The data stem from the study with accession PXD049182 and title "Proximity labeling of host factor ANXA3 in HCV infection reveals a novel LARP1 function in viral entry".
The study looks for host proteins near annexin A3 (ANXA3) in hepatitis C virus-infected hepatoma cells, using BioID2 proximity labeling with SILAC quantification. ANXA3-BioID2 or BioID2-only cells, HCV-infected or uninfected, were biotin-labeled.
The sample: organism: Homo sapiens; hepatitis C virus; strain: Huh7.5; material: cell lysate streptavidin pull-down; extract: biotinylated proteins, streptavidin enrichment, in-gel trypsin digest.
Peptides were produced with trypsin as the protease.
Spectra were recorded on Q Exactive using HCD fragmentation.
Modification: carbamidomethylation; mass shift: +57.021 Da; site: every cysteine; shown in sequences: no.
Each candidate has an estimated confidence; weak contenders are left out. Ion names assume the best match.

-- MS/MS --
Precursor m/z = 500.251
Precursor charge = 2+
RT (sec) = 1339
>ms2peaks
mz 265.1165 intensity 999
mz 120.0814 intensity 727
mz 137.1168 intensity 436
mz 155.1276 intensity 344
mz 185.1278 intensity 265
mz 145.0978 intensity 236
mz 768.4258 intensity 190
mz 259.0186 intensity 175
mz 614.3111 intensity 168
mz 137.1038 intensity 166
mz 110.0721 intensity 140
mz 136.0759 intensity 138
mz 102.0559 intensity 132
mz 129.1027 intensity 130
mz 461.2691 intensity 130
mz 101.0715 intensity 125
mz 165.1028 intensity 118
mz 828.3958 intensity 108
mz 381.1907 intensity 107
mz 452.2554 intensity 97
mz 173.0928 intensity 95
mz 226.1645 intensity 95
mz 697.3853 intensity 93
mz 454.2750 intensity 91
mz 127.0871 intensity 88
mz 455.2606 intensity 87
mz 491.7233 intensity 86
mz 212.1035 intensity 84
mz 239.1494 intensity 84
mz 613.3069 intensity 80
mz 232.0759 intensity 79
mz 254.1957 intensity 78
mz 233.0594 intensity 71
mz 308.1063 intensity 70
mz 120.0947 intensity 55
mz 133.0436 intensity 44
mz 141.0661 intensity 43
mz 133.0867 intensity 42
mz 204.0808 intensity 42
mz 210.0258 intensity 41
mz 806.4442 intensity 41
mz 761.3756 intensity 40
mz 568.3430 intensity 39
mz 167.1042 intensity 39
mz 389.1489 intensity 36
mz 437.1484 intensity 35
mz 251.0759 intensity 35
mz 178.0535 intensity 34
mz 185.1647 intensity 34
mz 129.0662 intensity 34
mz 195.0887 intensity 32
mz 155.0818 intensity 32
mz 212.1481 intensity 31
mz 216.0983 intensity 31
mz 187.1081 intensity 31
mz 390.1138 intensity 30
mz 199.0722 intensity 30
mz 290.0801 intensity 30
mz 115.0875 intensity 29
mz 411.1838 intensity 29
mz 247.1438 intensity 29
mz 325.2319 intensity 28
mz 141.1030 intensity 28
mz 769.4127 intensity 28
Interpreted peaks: {"y1": 185.1278, "y4": 455.2606, "y5": 568.3430, "y6": 697.3853, "y7": 768.4258, "b2": 232.0759, "a2": 204.0808, "imm(Q)": 101.0715, "imm(E)": 102.0559, "imm(C(cam))": 133.0436}
Candidate peptides: {"ACAEIAAQR(+10.01)": "75%"}